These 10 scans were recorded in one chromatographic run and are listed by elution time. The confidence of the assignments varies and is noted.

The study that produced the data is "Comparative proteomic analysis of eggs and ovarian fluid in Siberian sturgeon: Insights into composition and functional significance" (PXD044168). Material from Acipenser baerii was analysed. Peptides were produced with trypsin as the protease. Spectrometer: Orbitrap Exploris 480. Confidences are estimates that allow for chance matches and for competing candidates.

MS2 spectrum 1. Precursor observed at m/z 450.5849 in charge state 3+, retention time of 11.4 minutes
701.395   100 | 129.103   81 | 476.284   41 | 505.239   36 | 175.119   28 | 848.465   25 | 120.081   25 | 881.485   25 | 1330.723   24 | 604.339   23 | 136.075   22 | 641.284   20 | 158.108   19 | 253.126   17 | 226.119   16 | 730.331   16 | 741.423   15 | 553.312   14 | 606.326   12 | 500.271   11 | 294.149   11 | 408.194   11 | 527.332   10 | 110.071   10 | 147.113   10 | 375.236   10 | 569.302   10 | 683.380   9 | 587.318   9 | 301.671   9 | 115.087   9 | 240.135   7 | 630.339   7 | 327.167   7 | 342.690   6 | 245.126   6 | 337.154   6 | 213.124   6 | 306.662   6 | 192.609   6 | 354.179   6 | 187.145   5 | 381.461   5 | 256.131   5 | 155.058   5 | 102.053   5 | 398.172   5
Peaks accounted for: y1 +R = 175.12, y3 +LS = 375.24, y4 +T = 476.28, y5 +Q = 604.34, y6 +P = 701.40, y7 +F = 848.47, b10^2 = 587.32, y2-NH3 = 245.13, y6-H2O = 683.38, y6-NH3^2 = 342.69, b2-H2O = 240.14, b3-H2O = 354.18, internal-PQT = 327.17, imm. F = 120.08
Interpretation: KENKFPQTLSR selected as M+2 (confidence 98%)
Share of listed intensity explained: 39%
Protein match: Anterior gradient protein 2 homolog (AOXY_G5636, A0AAD8LSI4)
Location: 30-40

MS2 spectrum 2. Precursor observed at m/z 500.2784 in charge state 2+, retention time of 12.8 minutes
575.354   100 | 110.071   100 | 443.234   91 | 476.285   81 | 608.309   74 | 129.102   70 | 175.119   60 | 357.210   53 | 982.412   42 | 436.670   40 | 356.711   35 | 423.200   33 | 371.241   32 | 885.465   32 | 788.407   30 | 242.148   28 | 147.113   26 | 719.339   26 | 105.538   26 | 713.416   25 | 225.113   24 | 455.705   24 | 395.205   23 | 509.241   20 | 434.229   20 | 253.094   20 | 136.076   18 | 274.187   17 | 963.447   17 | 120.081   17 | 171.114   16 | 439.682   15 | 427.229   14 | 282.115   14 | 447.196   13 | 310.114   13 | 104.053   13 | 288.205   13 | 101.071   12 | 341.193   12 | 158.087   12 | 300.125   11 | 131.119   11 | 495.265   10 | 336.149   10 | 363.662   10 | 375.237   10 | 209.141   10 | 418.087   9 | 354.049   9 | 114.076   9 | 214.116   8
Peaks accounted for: y1 +R = 175.12, y2 +L = 288.21, y3 +S = 375.24, y4 +T = 476.29, y5 +V = 575.35, y6^2 +H = 356.71, b2 +LG = 171.11, b4 +DH = 423.20, a4 = 395.21, internal-GDH = 310.11, imm. H = 110.07, y6^2 M+1 = 357.21
Interpretation: LGDHVTSLR selected as M+2 (confidence 99%)
Share of listed intensity explained: 37%

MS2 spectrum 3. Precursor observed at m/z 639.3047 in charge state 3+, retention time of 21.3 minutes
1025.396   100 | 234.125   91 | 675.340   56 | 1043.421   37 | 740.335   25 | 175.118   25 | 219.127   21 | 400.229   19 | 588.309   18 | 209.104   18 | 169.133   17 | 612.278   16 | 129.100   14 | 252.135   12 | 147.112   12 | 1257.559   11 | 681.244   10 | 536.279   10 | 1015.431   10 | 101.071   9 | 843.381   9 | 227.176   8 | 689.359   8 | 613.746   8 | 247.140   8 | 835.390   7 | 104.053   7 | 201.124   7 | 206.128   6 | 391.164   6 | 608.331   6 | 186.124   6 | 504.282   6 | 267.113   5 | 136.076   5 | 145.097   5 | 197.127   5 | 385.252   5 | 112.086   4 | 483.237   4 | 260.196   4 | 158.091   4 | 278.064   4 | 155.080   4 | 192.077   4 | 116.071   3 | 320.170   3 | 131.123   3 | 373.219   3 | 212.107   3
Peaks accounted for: y1 +R = 175.12, y4 +PAG = 400.23, y6 +ST = 588.31, y7 +S = 675.34, b2 +RY = 320.17, b3 +Y = 483.24, b4 +E = 612.28, b5 +Q = 740.34, b8 +MN[Deamidated]G = 1043.42, y1-NH3 = 158.09, a8 = 1015.43, internal-GP = 155.08, internal-PV-CO = 169.13, internal-PV = 197.13, imm. Q = 101.07, imm. M = 104.05, imm. R-NH3 = 112.09, imm. Y = 136.08
Interpretation: RYYEQMN[Deamidated]GPVSSTPAGR selected as M+2 (confidence 90%)
Share of listed intensity explained: 39%

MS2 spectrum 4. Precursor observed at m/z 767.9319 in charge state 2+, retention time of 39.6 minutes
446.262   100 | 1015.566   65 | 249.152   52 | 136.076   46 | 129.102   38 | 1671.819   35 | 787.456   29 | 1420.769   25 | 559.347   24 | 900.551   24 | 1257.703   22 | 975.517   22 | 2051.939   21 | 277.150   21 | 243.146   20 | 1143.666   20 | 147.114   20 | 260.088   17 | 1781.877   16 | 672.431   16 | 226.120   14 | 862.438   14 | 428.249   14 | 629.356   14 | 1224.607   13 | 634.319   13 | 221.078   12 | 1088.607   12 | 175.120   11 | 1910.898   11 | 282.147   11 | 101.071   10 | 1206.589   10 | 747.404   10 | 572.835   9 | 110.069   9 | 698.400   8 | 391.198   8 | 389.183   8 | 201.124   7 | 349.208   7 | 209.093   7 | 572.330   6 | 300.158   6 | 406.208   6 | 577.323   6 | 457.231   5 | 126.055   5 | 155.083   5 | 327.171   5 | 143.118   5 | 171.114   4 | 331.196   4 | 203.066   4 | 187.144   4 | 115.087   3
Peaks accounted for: y1 +K = 147.11, y3 +TT = 349.21, y4 +P = 446.26, y5 +L = 559.35, y6 +I = 672.43, y7 +D = 787.46, y8 +I = 900.55, y9 +D = 1015.57, y10 +K = 1143.67, y10^2 = 572.33, y11 +N = 1257.70, y11^2 = 629.36, y12 +Y = 1420.77, b2 +IY = 277.15, b3 +N = 391.20, b5 +KD = 634.32, b6 +I = 747.40, b7 +D = 862.44, b8 +I = 975.52, b9 +L = 1088.61, y1-H2O = 129.10, y3-H2O = 331.20, y4-H2O = 428.25, internal-NK = 243.15, internal-PTT-H2O = 282.15, internal-PTT = 300.16, internal-YNK = 406.21, internal-DIDI = 457.23, imm. Y = 136.08, y10^2 M+1 = 572.84
Interpretation: IYNKDIDILPTTK selected as M+1 (confidence 99%)
Share of listed intensity explained: 68%

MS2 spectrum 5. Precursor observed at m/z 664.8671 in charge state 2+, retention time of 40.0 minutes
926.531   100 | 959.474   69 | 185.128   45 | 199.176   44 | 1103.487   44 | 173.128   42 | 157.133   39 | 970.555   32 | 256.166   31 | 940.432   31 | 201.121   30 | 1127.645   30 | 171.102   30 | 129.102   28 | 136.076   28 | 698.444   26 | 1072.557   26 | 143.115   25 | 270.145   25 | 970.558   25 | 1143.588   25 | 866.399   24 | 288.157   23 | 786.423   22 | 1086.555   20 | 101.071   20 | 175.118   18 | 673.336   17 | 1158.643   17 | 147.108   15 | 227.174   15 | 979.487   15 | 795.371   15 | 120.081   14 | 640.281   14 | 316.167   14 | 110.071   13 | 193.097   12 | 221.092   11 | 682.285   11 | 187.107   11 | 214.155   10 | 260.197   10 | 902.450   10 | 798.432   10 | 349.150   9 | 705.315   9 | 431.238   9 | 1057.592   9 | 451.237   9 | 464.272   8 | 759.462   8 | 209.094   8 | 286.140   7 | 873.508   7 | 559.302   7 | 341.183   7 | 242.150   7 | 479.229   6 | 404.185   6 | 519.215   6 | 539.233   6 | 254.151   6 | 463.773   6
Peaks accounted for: y1 +R = 175.12, y4 +AGQ = 431.24, y5 +Q = 559.30, y6 +N = 673.34, y7 +L = 786.42, y8^2 +D = 451.24, b2 +AL = 185.13, b3 +A = 256.17, a2 = 157.13, imm. Q = 101.07
Interpretation: ALALGDLNQAGQR selected as M+2 (confidence 90%)
Share of listed intensity explained: 17%

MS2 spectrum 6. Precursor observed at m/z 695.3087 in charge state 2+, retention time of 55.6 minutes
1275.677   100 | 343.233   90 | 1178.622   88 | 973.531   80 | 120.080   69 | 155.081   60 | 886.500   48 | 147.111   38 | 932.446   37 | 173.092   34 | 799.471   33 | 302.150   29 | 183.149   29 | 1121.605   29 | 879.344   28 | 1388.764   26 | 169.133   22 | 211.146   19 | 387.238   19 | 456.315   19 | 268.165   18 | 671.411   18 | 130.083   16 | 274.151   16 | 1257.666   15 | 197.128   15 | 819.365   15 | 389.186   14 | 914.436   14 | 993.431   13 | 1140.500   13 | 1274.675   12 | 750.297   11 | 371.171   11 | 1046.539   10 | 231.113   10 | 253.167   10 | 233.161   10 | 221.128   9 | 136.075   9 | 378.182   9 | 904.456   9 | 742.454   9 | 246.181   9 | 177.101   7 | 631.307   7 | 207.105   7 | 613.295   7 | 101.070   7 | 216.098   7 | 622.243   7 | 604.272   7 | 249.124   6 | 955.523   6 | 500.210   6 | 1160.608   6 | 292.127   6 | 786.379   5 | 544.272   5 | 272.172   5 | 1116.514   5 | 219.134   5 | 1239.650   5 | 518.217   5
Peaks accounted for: y2 +PR = 272.17, y5 +C[Methylthio]SN = 622.24, y6 +Q = 750.30, y7 +E = 879.34, b2 +FT = 249.12, b2-H2O = 231.11, b3-H2O = 378.18, a2 = 221.13, imm. Q = 101.07, imm. F = 120.08
Interpretation: FTFIEQC[Methylthio]SNPR selected as M+2 (confidence 75%)

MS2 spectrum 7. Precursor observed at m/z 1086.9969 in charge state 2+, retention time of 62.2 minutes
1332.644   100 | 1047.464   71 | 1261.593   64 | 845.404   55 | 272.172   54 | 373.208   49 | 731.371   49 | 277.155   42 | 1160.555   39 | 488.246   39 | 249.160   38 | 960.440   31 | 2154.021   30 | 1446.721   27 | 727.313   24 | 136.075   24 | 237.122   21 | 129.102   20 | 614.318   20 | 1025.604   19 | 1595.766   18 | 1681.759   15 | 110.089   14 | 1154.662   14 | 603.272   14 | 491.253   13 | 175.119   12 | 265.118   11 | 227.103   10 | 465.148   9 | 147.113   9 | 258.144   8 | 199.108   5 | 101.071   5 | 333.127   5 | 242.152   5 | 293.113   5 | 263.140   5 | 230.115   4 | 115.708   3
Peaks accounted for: y1 +R = 175.12, y2 +P = 272.17, y4 +SE = 488.25, y5 +D = 603.27, y6 +K = 731.37, y7 +N = 845.40, y8 +D = 960.44, y9 +S = 1047.46, y10 +L = 1160.56, y11 +T = 1261.59, y12 +A = 1332.64, y15 +SC[Methylthio]I = 1681.76, b2 +LY = 277.16, b4 +VD = 491.25, a2 = 249.16, internal-EP-CO = 199.11, internal-EP = 227.10, internal-YV = 263.14, internal-ATLS = 373.21, internal-DSC[Methylthio]I = 465.15, imm. Y = 136.08
Interpretation: LYVDSC[Methylthio]IATLSDNKDSEPR selected as M+1 (confidence 99%)
Share of listed intensity explained: 74%

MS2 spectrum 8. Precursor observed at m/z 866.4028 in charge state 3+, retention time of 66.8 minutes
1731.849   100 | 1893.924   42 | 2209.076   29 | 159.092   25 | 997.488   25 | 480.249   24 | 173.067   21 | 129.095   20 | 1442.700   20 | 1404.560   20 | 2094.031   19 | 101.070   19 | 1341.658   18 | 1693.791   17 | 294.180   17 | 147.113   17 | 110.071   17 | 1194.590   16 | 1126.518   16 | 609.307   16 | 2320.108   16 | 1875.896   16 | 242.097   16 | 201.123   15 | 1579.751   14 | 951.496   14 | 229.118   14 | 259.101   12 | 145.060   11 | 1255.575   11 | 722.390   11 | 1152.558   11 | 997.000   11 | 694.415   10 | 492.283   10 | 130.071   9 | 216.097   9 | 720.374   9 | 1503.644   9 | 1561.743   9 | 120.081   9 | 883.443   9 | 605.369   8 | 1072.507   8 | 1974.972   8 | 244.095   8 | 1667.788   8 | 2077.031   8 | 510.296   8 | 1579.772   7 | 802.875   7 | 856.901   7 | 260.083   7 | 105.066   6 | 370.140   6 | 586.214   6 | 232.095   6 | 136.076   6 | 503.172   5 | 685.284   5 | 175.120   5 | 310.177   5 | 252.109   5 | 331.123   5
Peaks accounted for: y1 +K = 147.11, y2 +F = 294.18, y4 +EW = 609.31, y5 +I = 722.39, y7 +TQ = 951.50, y9 +NE = 1194.59, y10 +F = 1341.66, y11 +T = 1442.70, y12 +H = 1579.75, y13 +N = 1693.79, y15 +SL = 1893.92, y16^2 +V = 997.00, y17 +T = 2094.03, y18 +D = 2209.08, b3 +DGS = 260.08, b5 +QD = 503.17, b12 = 1255.58, y12-H2O = 1561.74, y15-H2O = 1875.90, y16-H2O = 1974.97, y17-NH3 = 2077.03, y19-NH3 = 2320.11, b4-H2O = 370.14, b6-H2O = 586.21, b7-H2O = 685.28, a2 = 145.06, a3 = 232.10, internal-TV = 201.12, internal-SQ = 216.10, internal-QD = 244.10, internal-NH = 252.11, internal-SQD = 331.12, imm. Q = 101.07, imm. H = 110.07, imm. F = 120.08, imm. W = 159.09
Interpretation: DGSQDTVSLNHTFNETQIEWFK selected as M+1 (confidence 99%)
Share of listed intensity explained: 54%
Protein match: Aconitate hydratase, mitochondrial (AOXY_G33950, A0AAD8CIW6)
Location: 703-724

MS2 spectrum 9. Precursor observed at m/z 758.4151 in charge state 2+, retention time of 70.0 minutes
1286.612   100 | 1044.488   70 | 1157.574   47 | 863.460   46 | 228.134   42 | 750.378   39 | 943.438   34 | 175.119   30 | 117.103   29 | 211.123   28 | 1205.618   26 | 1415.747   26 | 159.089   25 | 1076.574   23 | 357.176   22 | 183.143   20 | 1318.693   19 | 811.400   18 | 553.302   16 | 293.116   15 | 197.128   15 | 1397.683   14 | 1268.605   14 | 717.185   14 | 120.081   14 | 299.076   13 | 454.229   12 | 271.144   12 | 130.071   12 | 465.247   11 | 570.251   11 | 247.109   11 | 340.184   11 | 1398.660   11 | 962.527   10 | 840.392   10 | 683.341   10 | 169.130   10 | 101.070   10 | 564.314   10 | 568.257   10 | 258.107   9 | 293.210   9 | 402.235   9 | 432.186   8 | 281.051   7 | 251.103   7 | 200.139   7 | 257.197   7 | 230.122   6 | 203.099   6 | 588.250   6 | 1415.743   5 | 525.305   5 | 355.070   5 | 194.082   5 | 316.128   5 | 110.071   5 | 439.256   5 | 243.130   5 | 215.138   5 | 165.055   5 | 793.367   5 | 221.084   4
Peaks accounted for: y5 = 465.25, y6 +V = 564.31, y8 +GE = 750.38, y9 +L = 863.46, y10 +V = 962.53, y11 +N = 1076.57, y12 +E = 1205.62, y13 +L = 1318.69, y14 +P = 1415.75, b2 +VP = 197.13, b4 +LE = 439.26, b5 +N = 553.30, a5 = 525.31, internal-PLE = 340.18, internal-LEN = 357.18, internal-PLEN = 454.23, imm. F = 120.08
Interpretation: VPLENVLGEVGGGFK selected as M+1 (confidence 50%) or VPIENVIGEVGGGFK selected as M+1 (confidence 50%)

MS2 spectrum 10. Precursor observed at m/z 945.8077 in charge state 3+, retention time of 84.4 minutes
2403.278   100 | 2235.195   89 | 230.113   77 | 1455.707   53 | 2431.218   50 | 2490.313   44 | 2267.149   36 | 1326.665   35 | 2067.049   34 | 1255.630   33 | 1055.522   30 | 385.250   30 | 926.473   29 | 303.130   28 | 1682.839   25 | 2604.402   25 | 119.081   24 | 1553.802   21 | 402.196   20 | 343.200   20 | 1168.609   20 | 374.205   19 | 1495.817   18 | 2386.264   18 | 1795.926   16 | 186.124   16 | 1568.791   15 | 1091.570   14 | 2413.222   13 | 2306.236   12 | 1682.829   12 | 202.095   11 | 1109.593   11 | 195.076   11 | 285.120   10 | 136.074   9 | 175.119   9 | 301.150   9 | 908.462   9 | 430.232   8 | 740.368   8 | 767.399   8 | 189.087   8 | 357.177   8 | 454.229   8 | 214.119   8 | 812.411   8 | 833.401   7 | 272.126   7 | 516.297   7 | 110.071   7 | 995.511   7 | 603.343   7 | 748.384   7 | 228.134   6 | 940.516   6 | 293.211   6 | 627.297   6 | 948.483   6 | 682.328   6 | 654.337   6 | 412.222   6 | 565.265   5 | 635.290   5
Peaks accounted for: y1 +R = 175.12, y3 +PL = 385.25, y17^2 = 948.48, y22 = 2431.22, b2 +TS = 189.09, b3 +N = 303.13, b4 +V = 402.20, b5 +Y = 565.27, y15-H2O^2 = 833.40, y22-H2O = 2413.22, b3-H2O = 285.12, a4 = 374.21, imm. H = 110.07, imm. Y = 136.07
Interpretation: TSNVYSLGDVLNIEASIDGTNHM[Oxidation]PLR selected as M+3 (confidence 55%) or TSNVYSLGDVLNIEASIDGTNH[Oxidation]MPLR selected as M+3 (confidence 5%)